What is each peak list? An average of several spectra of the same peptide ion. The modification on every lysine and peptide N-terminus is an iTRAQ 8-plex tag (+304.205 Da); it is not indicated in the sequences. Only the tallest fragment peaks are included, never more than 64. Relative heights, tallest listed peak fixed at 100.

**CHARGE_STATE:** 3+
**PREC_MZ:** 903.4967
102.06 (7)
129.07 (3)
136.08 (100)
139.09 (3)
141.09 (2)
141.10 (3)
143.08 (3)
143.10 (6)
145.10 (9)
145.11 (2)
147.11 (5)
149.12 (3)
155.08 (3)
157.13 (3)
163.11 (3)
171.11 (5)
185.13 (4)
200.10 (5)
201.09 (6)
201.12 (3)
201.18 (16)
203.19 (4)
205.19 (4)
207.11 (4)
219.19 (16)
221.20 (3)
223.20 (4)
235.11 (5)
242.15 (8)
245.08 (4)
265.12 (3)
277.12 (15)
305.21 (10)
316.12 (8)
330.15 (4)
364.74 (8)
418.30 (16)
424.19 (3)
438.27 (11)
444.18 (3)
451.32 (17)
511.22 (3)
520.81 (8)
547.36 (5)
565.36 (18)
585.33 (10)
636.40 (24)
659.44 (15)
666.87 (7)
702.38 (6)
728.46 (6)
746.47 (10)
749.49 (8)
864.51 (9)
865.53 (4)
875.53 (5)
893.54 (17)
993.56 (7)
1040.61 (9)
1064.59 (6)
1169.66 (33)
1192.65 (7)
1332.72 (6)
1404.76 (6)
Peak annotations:
451.32	y1
565.36	y2
636.40	y3
749.49	y4
864.51	y5
993.56	y6
1064.59	y7
1192.65	y9
418.30	b1
659.44	b3
746.47	b4
893.54	b5
1040.61	b6
1169.66	b7
1332.72	b8
547.36	y2-H2O
728.46	b4-H2O
875.53	b5-H2O
129.07	internal GA
143.08	internal AA
157.13	internal AL-CO
171.11	internal LG
185.13	internal AL
200.10	internal GAA
201.09	internal AE
201.12	internal IS
207.11	internal SF-CO
235.11	internal SF
242.15	internal QI
245.08	internal ED
277.12	internal FE
316.12	internal AED
424.19	internal FFE
511.22	internal SFFE
102.06	imm. E
136.08	imm. Y
305.21	cleaved tag
865.53	y5 13C
Top candidate: LQISFFEYALGAAEDIANK
Estimated confidence: 99%
Mods: only the fixed ones; Formula: C111[13C]14H194N28[15N]2O36; Calculated mass: 2707.4682 Da; Explained intensity: 74%

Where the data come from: The sample under study is from Escherichia coli. Which fragmentation method? HCD.